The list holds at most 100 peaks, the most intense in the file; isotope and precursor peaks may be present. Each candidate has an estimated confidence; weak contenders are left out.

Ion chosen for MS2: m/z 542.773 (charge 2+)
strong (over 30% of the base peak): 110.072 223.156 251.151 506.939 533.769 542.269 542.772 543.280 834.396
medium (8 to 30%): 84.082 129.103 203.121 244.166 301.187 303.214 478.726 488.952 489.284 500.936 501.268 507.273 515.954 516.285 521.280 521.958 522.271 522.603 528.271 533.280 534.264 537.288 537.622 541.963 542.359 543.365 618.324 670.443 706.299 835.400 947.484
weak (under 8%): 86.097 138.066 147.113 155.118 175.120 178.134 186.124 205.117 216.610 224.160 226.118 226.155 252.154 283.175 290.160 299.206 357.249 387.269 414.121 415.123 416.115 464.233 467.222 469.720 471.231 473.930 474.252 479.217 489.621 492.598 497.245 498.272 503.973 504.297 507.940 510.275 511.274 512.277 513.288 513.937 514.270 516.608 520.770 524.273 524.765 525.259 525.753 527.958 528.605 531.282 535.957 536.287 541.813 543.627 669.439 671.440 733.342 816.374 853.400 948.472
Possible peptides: {"HITDEADRK": "confident, 99%"}
Modified residues: none
Share of listed intensity explained: 41%
Bond coverage: 7 of 8
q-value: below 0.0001
From protein: Tropomyosin alpha-4 chain (Tpm4, Q6IRU2)
Residues: 117-125
Residues the ladder does not order: A6-D7
Identified fragments:
84.082 imm. K-NH3
86.097 imm. L/I
110.072 imm. H
129.103 y1-H2O
147.113 y1
223.156 a2
224.160 a2+i
251.151 b2
252.154 b2+i
303.214 y2
467.222 b4
469.720 b8(2+)
474.252 y8(2+)
489.284 y4
533.769 p-H2O(2+)
542.772 p(2+)
618.324 y5
733.342 y6
816.374 y7-H2O
834.396 y7
835.400 y7+i
947.484 y8

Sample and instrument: organism=Mus musculus. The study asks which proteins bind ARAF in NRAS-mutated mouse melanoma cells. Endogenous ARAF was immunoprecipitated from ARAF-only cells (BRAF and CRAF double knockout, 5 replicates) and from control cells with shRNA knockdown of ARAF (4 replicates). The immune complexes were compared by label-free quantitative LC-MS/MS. Conditions of this sample: strain: NRAS-mutated mouse melanoma cells; material: cultured melanoma cells; medium: HAM F-12 with 10% fetal bovine serum; extract: anti-ARAF immunoprecipitation, on-bead tryptic digest. Protease used: trypsin. Mass spectrometer Q Exactive HF-X, fragmentation HCD.